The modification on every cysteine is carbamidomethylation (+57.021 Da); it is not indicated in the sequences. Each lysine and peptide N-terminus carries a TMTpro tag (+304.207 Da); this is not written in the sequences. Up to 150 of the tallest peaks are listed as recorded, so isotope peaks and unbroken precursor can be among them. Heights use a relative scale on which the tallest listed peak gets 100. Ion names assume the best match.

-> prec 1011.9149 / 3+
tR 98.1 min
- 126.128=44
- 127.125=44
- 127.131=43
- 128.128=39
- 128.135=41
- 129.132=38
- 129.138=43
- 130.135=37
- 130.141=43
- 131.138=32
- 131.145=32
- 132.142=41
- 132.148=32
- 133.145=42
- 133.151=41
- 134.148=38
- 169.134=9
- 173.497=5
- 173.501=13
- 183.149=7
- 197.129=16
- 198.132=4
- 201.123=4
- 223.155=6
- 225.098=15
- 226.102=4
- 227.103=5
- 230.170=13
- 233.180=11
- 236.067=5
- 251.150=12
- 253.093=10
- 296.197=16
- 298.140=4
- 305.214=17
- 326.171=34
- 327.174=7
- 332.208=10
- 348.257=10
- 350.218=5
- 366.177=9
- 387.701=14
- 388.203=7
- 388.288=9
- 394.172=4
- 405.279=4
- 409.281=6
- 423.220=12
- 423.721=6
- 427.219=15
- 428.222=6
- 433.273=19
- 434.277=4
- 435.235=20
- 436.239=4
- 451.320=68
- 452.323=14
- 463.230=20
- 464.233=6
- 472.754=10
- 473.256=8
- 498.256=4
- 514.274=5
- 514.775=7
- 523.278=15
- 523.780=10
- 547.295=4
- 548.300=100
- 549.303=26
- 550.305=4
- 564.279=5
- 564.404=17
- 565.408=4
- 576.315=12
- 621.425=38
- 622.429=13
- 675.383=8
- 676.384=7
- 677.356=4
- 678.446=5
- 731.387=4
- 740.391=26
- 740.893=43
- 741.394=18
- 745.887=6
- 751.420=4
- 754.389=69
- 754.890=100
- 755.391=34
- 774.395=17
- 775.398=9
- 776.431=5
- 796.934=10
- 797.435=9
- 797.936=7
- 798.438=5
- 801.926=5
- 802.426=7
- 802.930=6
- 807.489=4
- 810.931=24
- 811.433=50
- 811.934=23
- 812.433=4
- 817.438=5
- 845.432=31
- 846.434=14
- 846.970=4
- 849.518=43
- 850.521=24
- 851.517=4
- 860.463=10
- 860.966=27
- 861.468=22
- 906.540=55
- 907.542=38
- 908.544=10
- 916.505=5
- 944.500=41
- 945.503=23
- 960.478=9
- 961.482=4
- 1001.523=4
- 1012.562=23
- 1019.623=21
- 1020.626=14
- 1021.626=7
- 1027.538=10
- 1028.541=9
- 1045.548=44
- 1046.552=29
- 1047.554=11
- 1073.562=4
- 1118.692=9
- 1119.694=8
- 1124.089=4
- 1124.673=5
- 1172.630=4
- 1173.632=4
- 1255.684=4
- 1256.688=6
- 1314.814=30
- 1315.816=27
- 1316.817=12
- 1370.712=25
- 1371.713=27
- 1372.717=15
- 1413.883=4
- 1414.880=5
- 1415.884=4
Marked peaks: 451.320 (y1 +K), 564.404 (y2 +L), 621.425 (y3 +G), 849.518 (y5 +PM), 906.540 (y6 +G), 1019.623 (y7 +L), 1118.692 (y8 +V), 1314.814 (y10 +PV), 1413.883 (y11 +V), 433.273 (b1 +Q), 548.300 (b2 +D), 774.395 (b4 +PE), 845.432 (b5 +A), 944.500 (b6 +V), 1045.548 (b7 +T), 1255.684 (b9 +PL), 1370.712 (b10 +D), 754.389 (b11++ +H), 810.931 (b12++ +L), 860.463 (b13++ +V), 1027.538 (b7-H2O), 801.926 (b12-H2O++), 405.279 (a1), 817.438 (a5), 916.505 (a6), 169.134 (int(VP-CO)), 197.129 (int(VP)), 201.123 (int(VT)), 223.155 (int(HL-CO)), 225.098 (int(DH-CO)), 227.103 (int(PE)), 251.150 (int(HL)), 253.093 (int(DH)), 296.197 (int(VPV)), 298.140 (int(PEA)), 326.171 (int(PLD)), 350.218 (int(HLV)), 366.177 (int(LDH)), 409.281 (int(LVPV)), 427.219 (int(TPLD)), 463.230 (int(PLDH)), 498.256 (int(PEAVT)), 576.315 (int(PLDHL)), 675.383 (int(PLDHLV)), 305.214 (intact tag), 126.128 (reporter ion), 127.125 (reporter ion), 127.131 (reporter ion), 128.128 (reporter ion), 128.135 (reporter ion), 129.132 (reporter ion), 129.138 (reporter ion), 130.135 (reporter ion), 130.141 (reporter ion), 131.138 (reporter ion), 131.145 (reporter ion), 132.142 (reporter ion), 132.148 (reporter ion), 133.145 (reporter ion), 133.151 (reporter ion), 134.148 (reporter ion), 198.132 (int(VP) isotope), 226.102 (int(DH-CO) isotope), 327.174 (int(PLD) isotope), 428.222 (int(TPLD) isotope), 434.277 (b1 isotope), 452.323 (y1 isotope), 464.233 (int(PLDH) isotope), 549.303 (b2 isotope), 550.305 (b2 2nd isotope), 565.408 (y2 isotope), 622.429 (y3 isotope), 676.384 (int(PLDHLV) isotope), 754.890 (b11++ isotope), 755.391 (b11++ 2nd isotope), 775.398 (b4 isotope), 802.426 (b12-H2O++ isotope), 802.930 (b12-H2O++ 2nd isotope), 846.434 (b5 isotope), 850.521 (y5 isotope), 851.517 (y5 2nd isotope), 907.542 (y6 isotope), 908.544 (y6 2nd isotope), 945.503 (b6 isotope), 1020.626 (y7 isotope), 1021.626 (y7 2nd isotope), 1028.541 (b7-H2O isotope), 1046.552 (b7 isotope), 1047.554 (b7 2nd isotope), 1119.694 (y8 isotope), 1256.688 (b9 isotope), 1315.816 (y10 isotope), 1316.817 (y10 2nd isotope), 1371.713 (b10 isotope), 1372.717 (b10 2nd isotope), 1414.880 (y11 isotope), 1415.884 (y11 2nd isotope)
Call: QDPEAVTPLDHLVPVVLGPMGLK
Match probability: 0.99
Also possible: n/a
Formula: C126[13C]14H231N29[15N]4O38S | Calculated mass: 3032.7230 Da | Precursor mass error: -0.0 ppm | Intensity explained: 79% | Bond coverage: 18 of 22 | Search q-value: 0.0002

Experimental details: Sample source (organism): Rattus norvegicus. Experimental condition: material: whole brain. Protein cleavage by trypsin. The spectra come from Orbitrap Fusion, and fragmentation was by HCD.